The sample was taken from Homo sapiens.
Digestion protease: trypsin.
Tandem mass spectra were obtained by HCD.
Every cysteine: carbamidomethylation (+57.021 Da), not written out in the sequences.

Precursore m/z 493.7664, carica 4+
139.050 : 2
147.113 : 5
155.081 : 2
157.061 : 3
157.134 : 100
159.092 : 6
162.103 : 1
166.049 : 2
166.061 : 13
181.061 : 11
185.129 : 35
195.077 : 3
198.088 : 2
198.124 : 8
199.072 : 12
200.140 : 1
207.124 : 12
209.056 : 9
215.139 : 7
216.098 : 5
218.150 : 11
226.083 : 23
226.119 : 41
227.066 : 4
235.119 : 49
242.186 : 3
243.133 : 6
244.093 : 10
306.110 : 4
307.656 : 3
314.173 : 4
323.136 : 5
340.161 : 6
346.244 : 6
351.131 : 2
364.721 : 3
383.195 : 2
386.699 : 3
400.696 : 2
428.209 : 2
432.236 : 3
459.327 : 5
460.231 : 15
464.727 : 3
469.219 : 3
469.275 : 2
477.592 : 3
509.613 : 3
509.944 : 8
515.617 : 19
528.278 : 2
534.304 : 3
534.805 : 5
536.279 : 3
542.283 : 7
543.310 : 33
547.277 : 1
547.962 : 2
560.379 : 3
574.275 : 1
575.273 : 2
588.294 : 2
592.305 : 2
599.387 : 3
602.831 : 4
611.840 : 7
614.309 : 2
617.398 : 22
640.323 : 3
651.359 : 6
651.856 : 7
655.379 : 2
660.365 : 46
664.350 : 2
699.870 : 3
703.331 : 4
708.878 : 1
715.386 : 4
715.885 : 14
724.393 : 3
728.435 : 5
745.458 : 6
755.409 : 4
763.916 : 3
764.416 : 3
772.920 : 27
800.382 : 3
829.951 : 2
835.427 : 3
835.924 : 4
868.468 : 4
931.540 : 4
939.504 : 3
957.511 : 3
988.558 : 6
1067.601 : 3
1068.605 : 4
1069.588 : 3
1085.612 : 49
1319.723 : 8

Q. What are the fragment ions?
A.
| m/z | ion |
|---|---|
| 147.11 | y1 |
| 218.15 | y2 |
| 346.24 | y3 |
| 459.33 | y4 |
| 560.38 | y5 |
| 617.40 | y6 |
| 745.46 | y7 |
| 931.54 | y8 |
| 988.56 | y9 |
| 1085.61 | y10 |
| 543.31 | y10^2+ |
| 611.84 | y11^2+ |
| 1319.72 | y12 |
| 660.37 | y12^2+ |
| 724.39 | y13^2+ |
| 772.92 | y14^2+ |
| 515.62 | y14^3+ |
| 185.13 | b2 |
| 314.17 | b3 |
| 200.14 | y2-18 |
| 599.39 | y6-18 |
| 728.44 | y7-17 |
| 364.72 | y7-17^2+ |
| 1067.60 | y10-18 |
| 534.30 | y10-18^2+ |
| 602.83 | y11-18^2+ |
| 651.36 | y12-18^2+ |
| 651.86 | y12-17^2+ |
| 715.39 | y13-18^2+ |
| 715.89 | y13-17^2+ |
| 763.92 | y14-18^2+ |
| 157.13 | a2 |
| 155.08 | int PG |
| 198.12 | int PQ-28 |
| 207.12 | int PH-28 |
| 215.14 | int TL |
| 216.10 | int EN-28 |
| 226.08 | int EN-18 |
| 226.12 | int PQ |
| 235.12 | int PH |
| 242.19 | int LK |
| 243.13 | int LE |
| 244.09 | int EN |
| 340.16 | int NPQ |
| 460.23 | int PQPH |
| 469.22 | int PGWQ |
| 575.27 | int PHPGW |
| 614.31 | int PQPHPG |
| 703.33 | int PHPGWQ |
| 159.09 | immonium W |
| 764.42 | y14-18^2+ 13C |
| 1068.61 | y10-18 13C |

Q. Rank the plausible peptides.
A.
1) ALENPQPHPGWQGTLKAK - 99%

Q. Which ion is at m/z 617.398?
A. m/z 617.398 = y6; the last 6 residues (GTLKAK), charge 1+.

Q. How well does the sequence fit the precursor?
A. A theoretical m/z of 493.7654 puts the error at +1.9 ppm.

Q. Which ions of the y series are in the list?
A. y1, y2, y3, y4, y5, y6, y7, y8, y9, y10, y11, y12, y13 and y14.

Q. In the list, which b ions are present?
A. b2 and b3.